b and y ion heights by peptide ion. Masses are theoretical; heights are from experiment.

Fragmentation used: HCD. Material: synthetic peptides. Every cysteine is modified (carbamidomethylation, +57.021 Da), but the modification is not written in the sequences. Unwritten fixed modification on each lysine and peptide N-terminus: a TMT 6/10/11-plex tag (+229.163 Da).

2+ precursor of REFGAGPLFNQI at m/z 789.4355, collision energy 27
* (723.888 100) <b(11)++>
* (659.859 39) <b(10)++>
* (602.837 22) <b(9)++>
* (529.303 15) <b(8)++>
* (374.203 10) <y(3)>
* (515.314 10) <b(2)>
* (1204.668 10) <b(9)>
* (260.160 9) <y(2)>
* (1057.599 9) <b(8)>
* (1318.711 7) <b(10)>
* (847.462 6) <b(6)>
* (731.409 5) <y(6)>
* (386.271 4) <b(1)>
* (472.761 4) <b(7)++>
* (521.272 4) <y(4)>
* (662.382 4) <b(3)>
* (719.404 3) <b(4)>
* (916.489 2) <y(9)>
* (1063.557 2) <y(10)>

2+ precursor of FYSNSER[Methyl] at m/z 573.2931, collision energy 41
* (189.135 100) <y(1)>
* (377.239 21) <b(1)>
* (540.302 16) <b(2)>
* (627.334 13) <b(3)>
* (741.377 13) <b(4)>
* (769.348 12) <y(6)>
* (828.409 9) <b(5)>
* (606.284 6) <y(5)>
* (957.452 5) <b(6)>
* (318.177 4) <y(2)>
* (405.209 3) <y(3)>
* (519.252 3) <y(4)>

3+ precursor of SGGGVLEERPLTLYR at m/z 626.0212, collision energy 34
* (524.301 100) <y(8)++>
* (762.451 55) <y(6)>
* (175.119 54) <y(1)>
* (587.335 44) <b(5)>
* (557.806 42) <b(9)++>
* (829.462 41) <b(7)>
* (851.472 35) <b(14)++>
* (459.780 32) <y(7)++>
* (769.941 32) <b(13)++>
* (700.419 28) <b(6)>
* (713.399 19) <b(12)++>
* (488.267 14) <b(4)>
* (780.431 12) <y(14)++>
* (552.314 11) <y(4)>
* (381.729 9) <y(6)++>
* (451.266 8) <y(3)>
* (317.202 6) <b(1)>
* (588.822 6) <y(9)++>
* (662.875 6) <b(11)++>
* (958.504 6) <b(8)>
* (665.398 5) <y(5)>
* (338.182 4) <y(2)>
* (645.364 4) <y(10)++>
* (694.898 4) <y(11)++>
* (723.409 4) <y(12)++>
* (431.245 2) <b(3)>

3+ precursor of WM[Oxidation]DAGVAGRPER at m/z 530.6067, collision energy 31
* (456.754 100) <y(9)++>
* (678.312 25) <b(3)>
* (175.119 22) <y(1)>
* (708.351 14) <b(11)++>
* (806.370 12) <b(5)>
* (401.214 8) <y(3)>
* (841.464 4) <y(8)>
* (343.191 3) <y(6)++>
* (416.250 3) <b(1)>
* (421.236 3) <y(8)++>
* (514.268 3) <y(10)++>
* (587.785 3) <y(11)++>
* (595.303 3) <b(9)++>
* (749.349 3) <b(4)>
* (905.439 3) <b(6)>
* (307.672 1) <y(5)++>
* (392.725 1) <y(7)++>

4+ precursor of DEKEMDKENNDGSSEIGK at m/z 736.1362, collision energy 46
* (433.297 100) <y(2)>
* (546.381 34) <y(3)>
* (603.807 32) <b(6)++>
* (345.197 31) <b(1)>
* (376.276 26) <y(1)>
* (474.240 16) <b(2)>
* (906.509 13) <y(7)>
* (762.456 11) <y(5)>
* (480.774 10) <b(4)++>
* (679.345 10) <b(11)+++>
* (675.424 9) <y(4)>
* (1206.608 9) <b(6)>
* (546.294 4) <b(5)++>
* (698.352 4) <b(12)+++>
* (849.488 4) <y(6)>
* (960.540 4) <b(4)>
* (1018.514 4) <b(11)++>
* (416.252 3) <b(3)++>
* (641.003 3) <b(10)+++>
* (1021.536 3) <y(8)>
* (521.960 2) <b(7)+++>
* (564.974 2) <b(8)+++>
* (602.989 2) <b(9)+++>
* (727.363 2) <b(13)+++>
* (868.465 2) <y(12)++>
* (903.979 2) <b(9)++>
* (1047.025 2) <b(12)++>
* (1249.622 2) <y(10)>
* (1378.665 2) <y(11)>
* (1135.579 1) <y(9)>

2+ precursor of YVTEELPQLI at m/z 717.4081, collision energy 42
* (851.435 100) <b(5)>
* (722.392 47) <b(4)>
* (393.234 27) <b(1)>
* (964.519 26) <b(6)>
* (492.302 25) <b(2)>
* (593.350 17) <b(3)>
* (245.186 6) <y(2)>
* (132.102 4) <y(1)>
* (470.297 4) <y(4)>
* (1189.630 1) <b(8)>

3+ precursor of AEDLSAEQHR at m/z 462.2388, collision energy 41
* (545.277 100) <b(3)>
* (175.119 33) <y(1)>
* (430.250 18) <b(2)>
* (727.348 17) <y(6)>
* (440.236 13) <y(3)>
* (301.207 11) <b(1)>
* (569.279 11) <y(4)>
* (658.361 11) <b(4)>
* (640.316 10) <y(5)>
* (312.178 8) <y(2)>
* (745.393 5) <b(5)>

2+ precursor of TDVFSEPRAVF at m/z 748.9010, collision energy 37
* (589.346 100) <y(5)>
* (908.456 59) <b(6)>
* (446.245 51) <b(2)>
* (1051.557 30) <y(9)>
* (692.382 24) <b(4)>
* (779.414 23) <b(5)>
* (545.313 20) <b(3)>
* (581.309 16) <b(8)++>
* (952.489 10) <y(8)>
* (1166.584 10) <y(10)>
* (331.218 9) <b(1)>
* (805.420 7) <y(7)>
* (166.086 6) <y(1)>
* (616.827 5) <b(9)++>
* (666.361 4) <b(10)++>
* (718.388 4) <y(6)>
* (1005.509 3) <b(7)>
* (265.155 2) <y(2)>

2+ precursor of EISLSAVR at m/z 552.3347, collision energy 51
* (175.119 100) <y(1)>
* (359.213 90) <b(1)>
* (559.329 90) <b(3)>
* (472.297 49) <b(2)>
* (672.413 25) <b(4)>
* (759.445 19) <b(5)>
* (274.187 8) <y(2)>
* (745.457 8) <y(7)>
* (432.257 7) <y(4)>
* (632.373 7) <y(6)>
* (345.224 5) <y(3)>
* (545.341 3) <y(5)>
* (830.482 2) <b(6)>

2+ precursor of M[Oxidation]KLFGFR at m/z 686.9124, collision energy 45
* (175.119 100) <y(1)>
* (996.619 20) <y(6)>
* (639.361 19) <y(5)>
* (379.209 16) <y(3)>
* (498.813 14) <y(6)++>
* (526.277 13) <y(4)>
* (322.187 9) <y(2)>

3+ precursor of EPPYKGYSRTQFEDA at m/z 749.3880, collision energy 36
* (359.213 100) <b(1)>
* (944.476 86) <y(14)++>
* (537.323 18) <b(5)++>
* (647.366 14) <b(7)++>
* (895.949 13) <y(13)++>
* (866.400 9) <y(7)>
* (456.266 8) <b(2)>
* (205.082 7) <y(2)>
* (565.834 6) <b(6)++>
* (690.882 6) <b(8)++>
* (1173.517 6) <y(10)>
* (716.382 3) <b(4)>
* (765.891 3) <y(11)++>
* (847.423 3) <y(12)++>
* (953.432 3) <y(8)>
* (334.124 2) <y(3)>
* (768.932 2) <b(9)++>
* (883.486 2) <b(11)++>
* (481.193 1) <y(4)>

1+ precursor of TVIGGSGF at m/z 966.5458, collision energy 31
* (430.286 100) <b(2)>
* (543.370 75) <b(3)>
* (331.218 46) <b(1)>
* (600.392 32) <b(4)>
* (657.413 25) <b(5)>
* (744.445 24) <b(6)>
* (801.467 15) <b(7)>
* (537.267 4) <y(6)>
* (424.183 3) <y(5)>
* (223.108 2) <y(2)>
* (636.335 2) <y(7)>
* (310.140 1) <y(3)>

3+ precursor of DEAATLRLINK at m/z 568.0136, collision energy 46
* (616.314 100) <b(4)>
* (490.319 90) <y(2)>
* (545.277 87) <b(3)>
* (717.362 81) <b(5)>
* (474.240 70) <b(2)>
* (345.197 55) <b(1)>
* (376.276 50) <y(1)>
* (603.403 49) <y(3)>
* (716.487 34) <y(4)>
* (493.777 24) <b(7)++>
* (830.446 18) <b(6)>
* (679.422 17) <y(10)++>
* (614.901 11) <y(9)++>
* (663.883 6) <b(10)++>
* (550.319 5) <b(8)++>
* (436.798 4) <y(5)++>
* (606.861 4) <b(9)++>
* (493.340 3) <y(6)++>
* (579.382 3) <y(8)++>
* (543.863 2) <y(7)++>
* (1099.631 2) <b(8)>